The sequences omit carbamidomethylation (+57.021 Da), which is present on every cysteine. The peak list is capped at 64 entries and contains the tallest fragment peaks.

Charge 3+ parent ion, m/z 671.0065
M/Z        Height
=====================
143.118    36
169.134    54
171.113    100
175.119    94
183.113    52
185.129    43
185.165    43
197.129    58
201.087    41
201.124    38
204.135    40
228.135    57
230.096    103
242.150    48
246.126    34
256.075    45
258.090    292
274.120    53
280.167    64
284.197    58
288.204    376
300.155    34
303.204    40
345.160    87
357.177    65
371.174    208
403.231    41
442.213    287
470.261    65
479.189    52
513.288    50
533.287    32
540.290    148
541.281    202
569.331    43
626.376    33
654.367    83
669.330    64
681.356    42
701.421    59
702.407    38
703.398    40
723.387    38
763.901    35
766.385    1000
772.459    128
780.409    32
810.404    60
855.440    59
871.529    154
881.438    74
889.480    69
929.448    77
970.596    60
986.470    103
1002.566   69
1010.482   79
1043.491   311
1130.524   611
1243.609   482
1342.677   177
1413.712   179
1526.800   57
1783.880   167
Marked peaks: y1+ 175.12, y2+ 288.20, y3+ 403.23, y4+ 540.29, y6+ 766.39, y7+ 929.45, y8+ 986.47, y9+ 1043.49, y10+ 1130.52, y11+ 1243.61, y13+ 1413.71, y14+ 1526.80, y14++ 763.90, y16+ 1783.88, b3+ 228.14, b14+ 1342.68, AV-CO internal 143.12, VP-CO internal 169.13, AV internal 171.11, LS-H2O internal 183.11, LA internal 185.13, VP internal 197.13, LS internal 201.12, PC-CO internal 230.10, CL-CO internal 246.13, PC internal 258.09, CL internal 274.12, LAV internal 284.20, CLA internal 345.16, PCL internal 371.17, PCLA internal 442.21, PEHD internal 479.19, PCLAV internal 541.28, PCLAVL internal 654.37
Peptide call: AGVPCLAVLSGGYPEHDLR
Reliability: very strong
Could also be: nothing close
Modified residues: only the fixed ones; Elemental formula: C88H139N25O27S; Calculated monoisotopic mass: 2009.9993 Da; Matched intensity: 77%; Bonds covered: 14 of 18; From protein: Phosphoglycolate phosphatase (gph1, A0ABY3YVZ8); Residues: 178-196; Neutral mass: 2009.998 Da

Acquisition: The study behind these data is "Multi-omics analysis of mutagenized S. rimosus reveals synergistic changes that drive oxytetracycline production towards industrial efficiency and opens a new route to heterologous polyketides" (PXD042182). Biological source: Streptomyces rimosus subsp. rimosus. The sample: material: cells. Protein cleavage by trypsin. Instrument = Q Exactive HF. Fragment m/z values are singly charged equivalents where a charge could be assigned, and as recorded otherwise.